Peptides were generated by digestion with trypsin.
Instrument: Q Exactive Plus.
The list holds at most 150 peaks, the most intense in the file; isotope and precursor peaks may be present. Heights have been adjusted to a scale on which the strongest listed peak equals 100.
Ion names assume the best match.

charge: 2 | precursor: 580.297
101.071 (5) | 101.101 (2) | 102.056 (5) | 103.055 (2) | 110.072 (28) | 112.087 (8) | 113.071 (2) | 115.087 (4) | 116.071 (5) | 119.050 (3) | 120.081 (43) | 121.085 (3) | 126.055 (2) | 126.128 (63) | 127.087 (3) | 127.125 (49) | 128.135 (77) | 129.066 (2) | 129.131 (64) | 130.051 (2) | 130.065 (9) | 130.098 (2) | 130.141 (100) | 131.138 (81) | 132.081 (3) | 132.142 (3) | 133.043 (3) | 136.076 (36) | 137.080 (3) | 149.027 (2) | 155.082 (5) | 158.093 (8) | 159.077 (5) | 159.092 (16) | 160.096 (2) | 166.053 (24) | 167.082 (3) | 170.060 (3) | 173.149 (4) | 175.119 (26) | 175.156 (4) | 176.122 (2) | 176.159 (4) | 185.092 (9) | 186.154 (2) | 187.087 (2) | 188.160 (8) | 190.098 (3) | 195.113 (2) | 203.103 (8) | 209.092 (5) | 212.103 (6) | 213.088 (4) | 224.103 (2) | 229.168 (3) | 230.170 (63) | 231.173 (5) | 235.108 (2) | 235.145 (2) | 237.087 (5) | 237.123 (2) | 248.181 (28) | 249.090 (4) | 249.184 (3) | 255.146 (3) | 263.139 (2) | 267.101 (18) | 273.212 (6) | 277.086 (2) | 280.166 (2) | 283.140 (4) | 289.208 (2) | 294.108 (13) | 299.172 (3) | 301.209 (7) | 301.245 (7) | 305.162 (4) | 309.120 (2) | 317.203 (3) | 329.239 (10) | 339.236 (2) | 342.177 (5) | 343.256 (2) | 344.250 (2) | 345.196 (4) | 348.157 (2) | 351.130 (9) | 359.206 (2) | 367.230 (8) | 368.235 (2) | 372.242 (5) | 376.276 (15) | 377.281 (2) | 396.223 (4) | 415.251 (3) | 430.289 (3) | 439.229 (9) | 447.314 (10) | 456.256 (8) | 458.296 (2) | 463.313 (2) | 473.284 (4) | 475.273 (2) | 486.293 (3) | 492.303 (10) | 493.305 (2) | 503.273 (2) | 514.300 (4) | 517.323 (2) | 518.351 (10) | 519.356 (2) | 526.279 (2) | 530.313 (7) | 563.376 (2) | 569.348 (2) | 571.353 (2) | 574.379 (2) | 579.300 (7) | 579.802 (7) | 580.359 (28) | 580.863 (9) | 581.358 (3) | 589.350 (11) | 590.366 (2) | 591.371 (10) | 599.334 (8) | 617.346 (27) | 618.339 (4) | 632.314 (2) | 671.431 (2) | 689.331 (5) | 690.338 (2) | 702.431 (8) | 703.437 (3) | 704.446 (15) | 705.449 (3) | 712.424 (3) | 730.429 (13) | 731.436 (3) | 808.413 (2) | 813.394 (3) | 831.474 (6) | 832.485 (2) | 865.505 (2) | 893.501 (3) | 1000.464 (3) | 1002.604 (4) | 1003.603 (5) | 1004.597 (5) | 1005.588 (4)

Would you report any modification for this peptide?
Yes, list a TMT 6/10/11-plex tag on the N-terminus and oxidation on M9.

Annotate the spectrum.
y1-CH4SO (102.056); tag reporter (126.128); tag reporter (127.125); tag reporter (128.135); tag reporter (129.131); tag reporter (130.141); tag reporter (131.138); tag reporter M+1 (132.142); imm(Y) (136.076); imm(Y) M+1 (137.080); y1 (166.053); y2-CH4SO (203.103); cleaved tag (230.170); cleaved tag M+1 (231.173); y2-H2O (249.090); y2 (267.101); a1 (273.212); b1 (301.209); a2 (344.250); b2 (372.242); b4 (530.313); a5 (589.350); b5-H2O (599.334); b5 (617.346); a6 (702.431); a6 M+1 (703.437); b6-H2O (712.424); b6 (730.429); b6 M+1 (731.436); b7 (893.501)

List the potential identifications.
[TMT6plex]-AATGSLYTM[Oxidation]
Conf.: 99%

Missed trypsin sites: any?
It has none.